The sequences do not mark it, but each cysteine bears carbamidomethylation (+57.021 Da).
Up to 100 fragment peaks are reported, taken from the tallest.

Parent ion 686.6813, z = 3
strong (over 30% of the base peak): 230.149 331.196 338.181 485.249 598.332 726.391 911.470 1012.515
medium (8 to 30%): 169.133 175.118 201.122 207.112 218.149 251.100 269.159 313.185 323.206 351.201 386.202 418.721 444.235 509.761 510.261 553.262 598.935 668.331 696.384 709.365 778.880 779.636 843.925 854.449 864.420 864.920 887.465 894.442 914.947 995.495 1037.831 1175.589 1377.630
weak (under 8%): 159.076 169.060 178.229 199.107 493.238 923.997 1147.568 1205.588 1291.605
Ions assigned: 175.118 [y1 +R], 338.181 [y2 +Y], 485.249 [y3 +F], 598.332 [y4 +I], 726.391 [y5 +Q], 854.449 [y6 +Q], 911.470 [y7 +G], 1012.515 [y8 +T], 1175.589 [y9 +Y], 1377.630 [y11 +SD], 864.420 [y15++], 914.947 [y16++ +T], 230.149 [b2 +TK], 331.196 [b3 +T], 1147.568 [b11], 709.365 [y5-NH3], 894.442 [y7-NH3], 995.495 [y8-NH3], 313.185 [b3-H2O], 778.880 [b15-NH3++], 159.076 [TG internal], 199.107 [TP internal], 351.201 [PGPV internal], 553.262 [PGPVSD internal], 864.920 [y15++ 13C]
First choice: TKTPGPVSDYTGQQIFYR - secure
Modifications: none
Monoisotopic mass: 2057.0218 Da
Error: +0.1 ppm
Matched intensity: 73%
Backbone bonds with an ion: 12 of 17
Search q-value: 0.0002

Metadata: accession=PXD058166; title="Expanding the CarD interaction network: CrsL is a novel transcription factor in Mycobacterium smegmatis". Sample source (organism): Mycolicibacterium smegmatis. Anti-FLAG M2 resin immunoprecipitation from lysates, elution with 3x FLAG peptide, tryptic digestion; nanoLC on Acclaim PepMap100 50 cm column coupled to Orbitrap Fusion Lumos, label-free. The sample: material: cells; genotype: wild type (untagged); time: stationary phase (24 h); medium: Middlebrook 7H9 with 0.2% glycerol and 0.05% Tween 80; extract: anti-FLAG immunoprecipitation eluate. Proteins were digested with trypsin. The mass spectrometer used was Orbitrap Fusion Lumos, with HCD as the fragmentation method.